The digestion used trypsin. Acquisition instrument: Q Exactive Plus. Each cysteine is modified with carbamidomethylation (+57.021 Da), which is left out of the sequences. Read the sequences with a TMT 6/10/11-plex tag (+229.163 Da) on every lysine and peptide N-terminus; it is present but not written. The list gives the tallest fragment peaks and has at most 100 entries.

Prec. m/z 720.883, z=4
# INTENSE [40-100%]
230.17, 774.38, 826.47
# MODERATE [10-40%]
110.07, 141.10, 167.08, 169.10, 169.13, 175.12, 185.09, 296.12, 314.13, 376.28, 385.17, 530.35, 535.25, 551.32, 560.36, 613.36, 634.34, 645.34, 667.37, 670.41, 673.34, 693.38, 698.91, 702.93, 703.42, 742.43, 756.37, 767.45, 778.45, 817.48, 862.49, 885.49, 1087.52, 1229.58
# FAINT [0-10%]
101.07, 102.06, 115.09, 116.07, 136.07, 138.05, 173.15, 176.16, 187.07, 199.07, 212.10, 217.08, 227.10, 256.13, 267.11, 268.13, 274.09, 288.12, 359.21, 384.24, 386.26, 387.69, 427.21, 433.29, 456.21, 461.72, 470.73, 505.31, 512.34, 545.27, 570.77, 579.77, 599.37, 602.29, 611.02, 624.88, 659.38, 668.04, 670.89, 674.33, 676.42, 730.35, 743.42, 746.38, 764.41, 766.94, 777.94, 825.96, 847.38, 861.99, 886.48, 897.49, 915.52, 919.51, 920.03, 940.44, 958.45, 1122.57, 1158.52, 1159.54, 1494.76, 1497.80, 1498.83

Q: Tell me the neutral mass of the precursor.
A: 2879.503 Da; that is (m/z − 1.00728) times 4.

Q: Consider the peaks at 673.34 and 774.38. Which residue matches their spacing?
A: The residue matching the gap of 101.04 is threonine (T), residue mass 101.05.

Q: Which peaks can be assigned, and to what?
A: 102.06 is immonium E; 141.10 is internal AP-CO; 167.08 is internal PS-H2O; 169.10 is internal AP; 185.09 is internal PS; 187.07 is internal GE; 199.07 is internal SE-H2O; 217.08 is internal SE; 227.10 is internal PE; 230.17 is whole tag; 256.13 is internal PAS; 288.12 is internal SEA; 296.12 is internal PSE-H2O; 314.13 is internal PSE; 359.21 is b1+; 376.28 is y1+; 385.17 is internal PSEA; 433.29 is y2+; 456.21 is internal PSEAA; 512.34 is y3-H2O+; 530.35 is y3+; 545.27 is b3+; 551.32 is y12+++; 599.37 is internal SGPK; 602.29 is b4+; 613.36 is y7-NH3++; 645.34 is a5+; 659.38 is y4+; 670.41 is y8++; 673.34 is b5+; 698.91 is y9++; 742.43 is y10++; 746.38 is a6+; 756.37 is b6-H2O+; 774.38 is b6+; 777.94 is y11++; 817.48 is y12-H2O++; 826.47 is y12++; 861.99 is y13++; 885.49 is y6+; 940.44 is b8-H2O+; 958.45 is b8+; 1087.52 is b9+; 1229.58 is b11+

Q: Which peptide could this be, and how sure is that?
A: EGEGATPSEAAPASGPKPEEPGK
Estimated probability: 99%

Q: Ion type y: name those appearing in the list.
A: y1, y2, y3, y4, y6, y8, y9, y10, y11, y12 and y13.

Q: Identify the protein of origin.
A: Neuromodulin (GAP43, A0A8P0SFM9), residues 130 to 152 (not unique: other genes encoding it, 1).

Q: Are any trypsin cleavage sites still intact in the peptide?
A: Zero missed sites.